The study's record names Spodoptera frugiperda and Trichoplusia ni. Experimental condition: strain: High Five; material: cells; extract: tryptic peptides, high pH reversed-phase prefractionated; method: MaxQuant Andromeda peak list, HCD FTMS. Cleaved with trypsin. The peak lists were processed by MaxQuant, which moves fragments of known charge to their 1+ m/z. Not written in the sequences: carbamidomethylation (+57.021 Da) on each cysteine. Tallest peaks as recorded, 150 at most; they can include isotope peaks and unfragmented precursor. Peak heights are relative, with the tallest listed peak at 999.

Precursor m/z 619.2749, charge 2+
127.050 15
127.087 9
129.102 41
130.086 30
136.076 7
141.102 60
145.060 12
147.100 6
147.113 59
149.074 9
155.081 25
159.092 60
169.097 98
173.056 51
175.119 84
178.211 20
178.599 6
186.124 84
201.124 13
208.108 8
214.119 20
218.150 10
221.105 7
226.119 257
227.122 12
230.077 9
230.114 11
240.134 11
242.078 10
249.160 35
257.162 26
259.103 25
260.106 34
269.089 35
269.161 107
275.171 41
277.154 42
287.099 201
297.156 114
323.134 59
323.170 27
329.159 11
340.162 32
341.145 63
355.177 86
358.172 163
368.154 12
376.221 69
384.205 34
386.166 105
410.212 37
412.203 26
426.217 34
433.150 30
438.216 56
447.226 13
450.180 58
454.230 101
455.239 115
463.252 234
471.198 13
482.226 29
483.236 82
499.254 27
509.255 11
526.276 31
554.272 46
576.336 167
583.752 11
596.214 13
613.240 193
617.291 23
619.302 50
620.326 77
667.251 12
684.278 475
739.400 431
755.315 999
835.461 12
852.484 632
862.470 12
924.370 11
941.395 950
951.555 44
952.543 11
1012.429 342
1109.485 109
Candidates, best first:
1. AGPAWAAYCDR: 0.99
Theoretical neutral mass: 1236.5346 Da
Matched intensity: 57%
Protein match: Clathrin interactor 1 (LOC113495091, A0A7E5VMT3)
Residues: 176-186
Taxon: Trichoplusia ni
Precursor neutral mass: 1236.535 Da
Order not fixed by the main ion series: C9-D10
Ion assignments:
755.315: y6
941.395: y7
684.278: y5
1012.429: y8
226.119: b3
613.240: y4
455.239: a5
297.156: b4
1109.485: y9
269.161: a4
169.097: internal PA
355.177: internal PAW
175.119: y1
483.236: b5
159.092: W immonium
141.102: internal PA-CO
450.180: y3
554.272: b6
426.217: internal PAWA
526.276: a6
433.150: y3-NH3
155.081: internal GP
596.214: y4-NH3
471.198: y7(2+)
667.251: y5-NH3
227.122: b3 M+1
583.752: y10(2+)
329.159: internal AWA
924.370: y7-NH3
127.087: internal GP-CO
208.108: b3-H2O
136.076: Y immonium